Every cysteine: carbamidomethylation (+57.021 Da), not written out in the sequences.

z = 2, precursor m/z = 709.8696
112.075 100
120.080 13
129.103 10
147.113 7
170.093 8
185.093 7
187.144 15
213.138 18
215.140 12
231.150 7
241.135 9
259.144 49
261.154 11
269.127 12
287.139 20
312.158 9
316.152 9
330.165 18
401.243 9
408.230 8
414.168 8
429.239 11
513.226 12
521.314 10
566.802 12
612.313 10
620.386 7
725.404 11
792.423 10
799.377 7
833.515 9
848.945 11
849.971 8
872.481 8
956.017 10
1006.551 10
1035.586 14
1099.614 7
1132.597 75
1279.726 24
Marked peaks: 112.075 a1, 120.080 Imm-F, 129.103 y1-H2O, 147.113 y1, 185.093 int PS, 259.144 a2, 261.154 y2, 269.127 b2-H2O, 287.139 b2, 408.230 y3, 521.314 y4, 566.802 y11(2+), 620.386 y5, 799.377 b8, 1132.597 y11
Best match: [Acetyl]-PFPSDGGVVLFNK, 99%
PTMs: acetylation on the N-terminus
Elemental formula: C67H99N15O19
Error: +0.3 ppm
Backbone bonds with an ion: 6 of 12
Protein: EMILIN-2 (EMILIN2, Q9BXX0)
Protein's organism: Homo sapiens
Neutral mass: 1417.725 Da

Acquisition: Organism: Homo sapiens. Proteolytic enzyme: trypsin. Ion dissociation was performed by HCD.